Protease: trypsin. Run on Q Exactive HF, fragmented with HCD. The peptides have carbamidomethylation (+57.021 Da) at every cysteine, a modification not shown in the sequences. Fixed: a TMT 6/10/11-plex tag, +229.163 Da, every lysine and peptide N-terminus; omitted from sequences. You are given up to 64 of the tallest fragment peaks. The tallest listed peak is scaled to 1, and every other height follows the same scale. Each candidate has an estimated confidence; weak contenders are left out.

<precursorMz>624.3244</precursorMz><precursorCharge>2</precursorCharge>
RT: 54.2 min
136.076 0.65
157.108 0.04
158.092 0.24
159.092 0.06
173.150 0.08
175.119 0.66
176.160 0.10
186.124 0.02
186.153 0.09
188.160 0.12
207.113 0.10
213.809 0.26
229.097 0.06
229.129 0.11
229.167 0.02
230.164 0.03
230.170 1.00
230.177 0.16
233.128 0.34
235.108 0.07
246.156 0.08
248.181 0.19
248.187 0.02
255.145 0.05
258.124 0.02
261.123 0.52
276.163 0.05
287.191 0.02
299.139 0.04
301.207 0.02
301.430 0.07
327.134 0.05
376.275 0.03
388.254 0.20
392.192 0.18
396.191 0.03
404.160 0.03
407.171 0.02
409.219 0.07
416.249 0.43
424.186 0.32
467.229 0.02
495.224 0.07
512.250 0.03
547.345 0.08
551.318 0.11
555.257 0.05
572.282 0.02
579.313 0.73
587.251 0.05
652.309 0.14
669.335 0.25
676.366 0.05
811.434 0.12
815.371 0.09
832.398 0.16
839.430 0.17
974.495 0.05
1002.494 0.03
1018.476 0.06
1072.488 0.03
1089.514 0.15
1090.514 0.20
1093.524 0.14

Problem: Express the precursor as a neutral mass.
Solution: A neutral mass of 1246.634 Da follows from (m/z − 1.00728) × 2.

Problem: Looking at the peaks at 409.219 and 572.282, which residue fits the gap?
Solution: Subtraction gives 163.063, which matches the residue mass of tyrosine (Y) (163.063).

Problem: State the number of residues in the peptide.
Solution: 7 residues long.

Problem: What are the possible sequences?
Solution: WYPYYAR
Certainty: 99%

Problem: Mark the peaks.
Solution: 175.119 = y(1), 246.156 = y(2), 409.219 = y(3), 572.282 = y(4), 669.335 = y(5), 832.398 = y(6), 416.249 = b(1), 579.313 = b(2), 676.366 = b(3), 839.430 = b(4), 1002.494 = b(5), 157.108 = y(1)-H2O, 158.092 = y(1)-NH3, 229.129 = y(2)-NH3, 392.192 = y(3)-NH3, 555.257 = y(4)-NH3, 652.309 = y(5)-NH3, 815.371 = y(6)-NH3, 388.254 = a(1), 551.318 = a(2), 811.434 = a(4), 974.495 = a(5), 207.113 = int(YA-CO), 233.128 = int(YP-CO), 235.108 = int(YA), 261.123 = int(YP), 299.139 = int(YY-CO), 327.134 = int(YY), 424.186 = int(YPY), 495.224 = int(PYYA), 587.251 = int(YPYY), 136.076 = imm. Y, 159.092 = imm. W, 230.170 = cleaved tag

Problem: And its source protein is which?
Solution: EGF-like repeat and discoidin I-like domain-containing protein 3 (Edil3, O35474), residues 189 to 195.

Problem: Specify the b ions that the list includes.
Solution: b1, b2, b3, b4 and b5.